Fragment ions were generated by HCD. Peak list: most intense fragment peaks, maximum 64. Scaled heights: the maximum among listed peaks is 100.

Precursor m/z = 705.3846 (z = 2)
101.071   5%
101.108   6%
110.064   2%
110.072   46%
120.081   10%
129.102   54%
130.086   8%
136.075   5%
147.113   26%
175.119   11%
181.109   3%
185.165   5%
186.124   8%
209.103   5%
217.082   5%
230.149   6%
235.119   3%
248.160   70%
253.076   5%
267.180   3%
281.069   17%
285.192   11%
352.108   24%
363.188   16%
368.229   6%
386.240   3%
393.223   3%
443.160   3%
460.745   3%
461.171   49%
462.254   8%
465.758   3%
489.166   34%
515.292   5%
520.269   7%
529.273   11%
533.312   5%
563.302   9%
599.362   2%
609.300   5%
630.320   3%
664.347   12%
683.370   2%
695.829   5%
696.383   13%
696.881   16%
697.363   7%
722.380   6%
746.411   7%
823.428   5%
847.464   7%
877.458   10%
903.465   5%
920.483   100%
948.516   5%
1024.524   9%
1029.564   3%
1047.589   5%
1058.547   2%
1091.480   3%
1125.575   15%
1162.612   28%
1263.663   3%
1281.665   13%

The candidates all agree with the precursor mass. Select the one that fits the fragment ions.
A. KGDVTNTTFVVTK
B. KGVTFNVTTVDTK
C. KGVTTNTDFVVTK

B: KGVTFNVTTVDTK.

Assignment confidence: 99%
Ions assigned: y2 at 248.160, y1-H2O at 129.102, b11 at 1162.612, y1 at 147.113, y3 at 363.188, parent-NH3++ at 696.881, y10 at 1125.575, y12 at 1281.665, parent-H2O++ at 696.383, y6 at 664.347, b3 at 285.192, y8 at 877.458, imm F at 120.081, y9 at 1024.524, y5 at 563.302, y1-NH3 at 130.086, y4 at 462.254, b2 at 186.124, b7 at 746.411, b8 at 847.464, y2-H2O at 230.149, a1 at 101.108, b4-H2O at 368.229, int. DT at 217.082, b5 at 533.312, b5-H2O at 515.292, b10 at 1047.589, b9 at 948.516, b4 at 386.240, b12 at 1263.663, b6-NH3 at 630.320, b3-H2O at 267.180, b10-H2O at 1029.564, b9-H2O++ at 465.758